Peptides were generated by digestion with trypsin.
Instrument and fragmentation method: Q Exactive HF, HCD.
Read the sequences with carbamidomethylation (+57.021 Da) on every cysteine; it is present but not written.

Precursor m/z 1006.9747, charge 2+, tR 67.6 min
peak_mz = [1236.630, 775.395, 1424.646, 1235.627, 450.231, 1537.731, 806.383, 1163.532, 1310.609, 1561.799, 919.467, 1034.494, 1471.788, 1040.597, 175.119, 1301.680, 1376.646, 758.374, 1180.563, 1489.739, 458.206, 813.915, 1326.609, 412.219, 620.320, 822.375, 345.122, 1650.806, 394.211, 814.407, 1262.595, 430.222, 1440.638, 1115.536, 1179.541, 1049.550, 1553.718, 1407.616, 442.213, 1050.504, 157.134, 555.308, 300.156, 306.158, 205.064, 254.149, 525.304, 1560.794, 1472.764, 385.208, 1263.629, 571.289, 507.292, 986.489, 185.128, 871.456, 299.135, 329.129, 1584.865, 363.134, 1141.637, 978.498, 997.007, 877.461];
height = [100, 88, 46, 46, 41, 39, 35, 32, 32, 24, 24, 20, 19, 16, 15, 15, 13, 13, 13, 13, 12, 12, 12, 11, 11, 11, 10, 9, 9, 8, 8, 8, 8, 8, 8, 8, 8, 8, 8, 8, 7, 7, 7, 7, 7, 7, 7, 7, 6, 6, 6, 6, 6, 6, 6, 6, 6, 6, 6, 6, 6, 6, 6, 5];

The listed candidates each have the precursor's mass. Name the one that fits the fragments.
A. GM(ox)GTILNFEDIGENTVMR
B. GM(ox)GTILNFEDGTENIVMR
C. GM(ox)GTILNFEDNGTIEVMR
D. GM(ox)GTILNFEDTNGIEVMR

A fits best.

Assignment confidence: confident
Fragment matches: 175.119 [y1+ +R]; 306.158 [y2+ +M]; 620.320 [y5+ +NTV]; 806.383 [y7+ +GE]; 919.467 [y8+ +I]; 1034.494 [y9+ +D]; 1163.532 [y10+ +E]; 1310.609 [y11+ +F]; 1424.646 [y12+ +N]; 1537.731 [y13+ +L]; 1650.806 [y14+ +I]; 205.064 [b2+ +GM(ox)]; 363.134 [b4+ +GT]; 1407.616 [y12-NH3+]; 299.135 [b4-CH4SO+]; 345.122 [b4-H2O+]; 412.219 [b5-CH4SO+]; 458.206 [b5-H2O+]; 525.304 [b6-CH4SO+]; 571.289 [b6-H2O+]; 300.156 [internal IGE]
Likely also present: LGSTAIGICTPEGVVLAVEK (2+, m/z 1007.55): 1040.597 [y10+]; 1301.680 [y12+]; 1471.788 [y14+]; 1584.865 [y15+]